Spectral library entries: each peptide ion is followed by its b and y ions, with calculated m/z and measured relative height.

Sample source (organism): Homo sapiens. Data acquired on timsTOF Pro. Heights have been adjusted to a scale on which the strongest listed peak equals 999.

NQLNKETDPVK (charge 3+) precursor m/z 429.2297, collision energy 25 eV
246.181 814 y2
343.234 890 y3
414.714 646 b7(2+)
458.261 680 y4
465.748 831 y8(2+)
522.290 739 y9(2+)
559.309 999 y5
688.351 428 y6

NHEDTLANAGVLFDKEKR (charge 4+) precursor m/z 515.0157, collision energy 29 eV
252.109 46 b2
299.117 505 b5(2+)
303.214 242 y2
381.152 371 b3
411.727 602 y6(2+)
432.257 623 y3
468.269 999 y7(2+)
496.179 427 b4
517.803 500 y8(2+)
546.314 355 y9(2+)
560.352 113 y4
581.833 685 y10(2+)
597.226 484 b5
638.854 427 y11(2+)
674.373 304 y12(2+)
675.378 314 y5
710.310 458 b6
781.348 227 b7
781.438 283 y14(2+)
822.447 767 y6
935.531 705 y7
1091.621 206 y9

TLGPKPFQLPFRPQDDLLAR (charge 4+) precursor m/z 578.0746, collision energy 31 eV
246.156 103 y2
435.248 356 b8(2+)
464.248 242 y8(2+)
472.324 103 y4
497.308 195 b5
587.351 197 y5
594.361 69 b6
615.833 199 y10(2+)
664.359 999 y11(2+)
720.902 426 y12(2+)
740.427 121 b13(2+)
741.429 116 b7
784.931 222 y13(2+)
830.437 141 y7
869.488 20 b8
906.991 298 y15(2+)
927.489 235 y8
971.039 148 y16(2+)
982.572 130 b9

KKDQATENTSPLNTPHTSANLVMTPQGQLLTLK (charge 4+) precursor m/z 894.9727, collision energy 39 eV
499.306 831 y9(2+)
549.830 999 y10(2+)
714.360 616 b13(2+)
772.493 504 y7
801.410 560 b7
900.551 411 y8
997.604 598 y9
1016.501 700 b9
1098.652 616 y10
1103.533 579 b10
1125.062 672 b21(2+)

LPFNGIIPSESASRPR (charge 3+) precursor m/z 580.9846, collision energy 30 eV
272.172 312 y2
337.191 516 y6(2+)
358.213 821 b3
428.273 57 y3
493.754 636 y9(2+)
529.277 420 b5
550.296 382 y10(2+)
586.342 369 y5
635.349 999 y12(2+)
692.371 388 y13(2+)
755.445 197 b7
765.905 375 y14(2+)
802.417 458 y7
814.431 509 y15(2+)
889.449 318 y8
986.501 535 y9
1099.585 356 y10

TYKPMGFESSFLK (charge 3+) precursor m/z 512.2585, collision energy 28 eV
393.213 928 b3
477.723 694 b8(2+)
494.297 658 y4
581.329 552 y5
678.328 999 b6
710.372 635 y6
825.396 353 b7

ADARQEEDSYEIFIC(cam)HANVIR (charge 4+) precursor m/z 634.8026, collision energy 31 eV
355.209 714 y6(2+)
387.271 118 y3
414.210 232 b4
435.224 911 y7(2+)
458.194 48 b8(2+)
491.766 592 y8(2+)
501.314 280 y4
501.710 302 b9(2+)
542.268 250 b5
565.300 999 y9(2+)
572.352 880 y5
583.241 565 b10(2+)
621.842 381 y10(2+)
647.763 39 b11(2+)
671.311 386 b6
686.364 456 y11(2+)
709.410 350 y6
767.895 408 y12(2+)
800.353 329 b7
868.925 364 y14(2+)
869.441 377 y7
915.380 381 b8
982.525 259 y8
1002.412 166 b9
1129.594 311 y9

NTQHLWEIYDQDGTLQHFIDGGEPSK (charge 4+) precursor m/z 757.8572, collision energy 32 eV
234.145 221 y2
331.198 386 y3
344.156 281 b3
455.214 623 b7(2+)
460.240 275 y4
481.215 231 b4
511.756 310 b8(2+)
517.262 149 y5
543.764 329 y10(2+)
574.283 376 y6
594.299 225 b5
607.794 250 y11(2+)
650.801 149 b10(2+)
664.336 326 y12(2+)
689.310 335 y7
714.859 187 y13(2+)
743.370 329 y14(2+)
772.344 171 b12(2+)
780.379 193 b6
800.855 114 b13(2+)
800.884 999 y15(2+)
802.394 177 y8
864.913 240 y16(2+)
909.421 345 b7
922.427 629 y17(2+)
949.463 401 y9
1003.958 202 y18(2+)
1022.505 180 b8
1040.480 28 b17(2+)
1060.500 269 y19(2+)
1086.521 174 y10
1125.021 101 y20(2+)
1170.556 133 b19(2+)
1185.569 145 b9
1214.580 139 y11
1300.596 63 b10

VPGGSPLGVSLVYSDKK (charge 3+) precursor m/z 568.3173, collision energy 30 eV
275.208 246 y2
398.203 308 b5
426.745 199 y7(2+)
470.261 382 y8(2+)
477.267 281 y4
495.256 258 b6
519.795 324 y9(2+)
608.340 328 b7
640.330 503 y5
653.374 363 y12(2+)
665.362 464 b8
739.398 999 y6
753.912 207 y15(2+)
764.430 242 b9
802.438 265 y16(2+)
851.462 293 b10
852.483 211 y7
939.515 293 y8
964.546 215 b11
1095.604 500 y10
1305.741 74 y12

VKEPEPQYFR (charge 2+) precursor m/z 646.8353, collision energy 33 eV
357.213 783 b3
485.251 828 y3
583.309 513 b5
613.309 819 y4
710.362 999 y5
839.405 738 y6
936.457 774 y7
1065.500 846 y8